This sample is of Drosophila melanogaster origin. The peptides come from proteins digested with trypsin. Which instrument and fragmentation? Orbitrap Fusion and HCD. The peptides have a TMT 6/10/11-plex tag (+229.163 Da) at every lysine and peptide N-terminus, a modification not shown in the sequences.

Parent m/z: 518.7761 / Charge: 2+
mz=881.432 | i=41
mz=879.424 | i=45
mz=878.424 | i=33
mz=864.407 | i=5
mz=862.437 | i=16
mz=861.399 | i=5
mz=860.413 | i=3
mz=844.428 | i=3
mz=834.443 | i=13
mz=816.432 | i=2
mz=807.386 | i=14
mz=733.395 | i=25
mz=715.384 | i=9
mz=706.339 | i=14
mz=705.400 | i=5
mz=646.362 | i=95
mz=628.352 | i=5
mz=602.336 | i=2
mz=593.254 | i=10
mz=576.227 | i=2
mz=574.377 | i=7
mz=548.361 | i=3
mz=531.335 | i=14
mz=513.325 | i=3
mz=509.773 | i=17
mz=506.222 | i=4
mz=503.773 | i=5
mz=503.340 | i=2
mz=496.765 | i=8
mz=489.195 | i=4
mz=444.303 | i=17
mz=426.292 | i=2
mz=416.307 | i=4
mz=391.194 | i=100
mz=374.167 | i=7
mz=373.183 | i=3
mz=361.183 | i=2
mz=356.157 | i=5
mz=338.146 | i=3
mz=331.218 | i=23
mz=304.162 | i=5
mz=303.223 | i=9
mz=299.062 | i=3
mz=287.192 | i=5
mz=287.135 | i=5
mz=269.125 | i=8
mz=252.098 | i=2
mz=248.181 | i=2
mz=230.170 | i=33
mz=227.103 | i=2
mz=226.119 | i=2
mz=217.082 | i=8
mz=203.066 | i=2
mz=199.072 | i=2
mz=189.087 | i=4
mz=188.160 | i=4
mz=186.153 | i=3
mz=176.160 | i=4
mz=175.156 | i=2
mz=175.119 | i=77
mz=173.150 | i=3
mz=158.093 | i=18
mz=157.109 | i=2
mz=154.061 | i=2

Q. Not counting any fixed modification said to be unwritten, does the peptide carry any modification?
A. No reportable modification.

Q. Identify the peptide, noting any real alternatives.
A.
- TLSDSER, 99%

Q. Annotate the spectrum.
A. 157.109 y1-H2O, 158.093 y1-NH3, 175.119 y1, 189.087 internal-SE-CO, 199.072 internal-SE-H2O, 203.066 internal-SD, 217.082 internal-SE, 230.170 tag ion, 287.135 y2-NH3, 303.223 a1, 304.162 y2, 331.218 b1, 373.183 y3-H2O, 374.167 y3-NH3, 391.194 y3, 416.307 a2, 426.292 b2-H2O, 444.303 b2, 489.195 y4-NH3, 503.340 a3, 506.222 y4, 509.773 precursor-H2O(2+), 513.325 b3-H2O, 531.335 b3, 576.227 y5-NH3, 593.254 y5, 628.352 b4-H2O, 646.362 b4, 705.400 a5, 706.339 y6, 715.384 b5-H2O, 733.395 b5, 834.443 a6, 844.428 b6-H2O, 862.437 b6

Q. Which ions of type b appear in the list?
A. b1, b2, b3, b4, b5 and b6.

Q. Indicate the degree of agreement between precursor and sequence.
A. m/z calculated: 518.7772. Resulting error: -2.2 ppm.

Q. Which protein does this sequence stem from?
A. LD23856p (FBgn 33734, Q7K4T8), residues 404 to 410.

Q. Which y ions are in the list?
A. y1, y2, y3, y4, y5 and y6.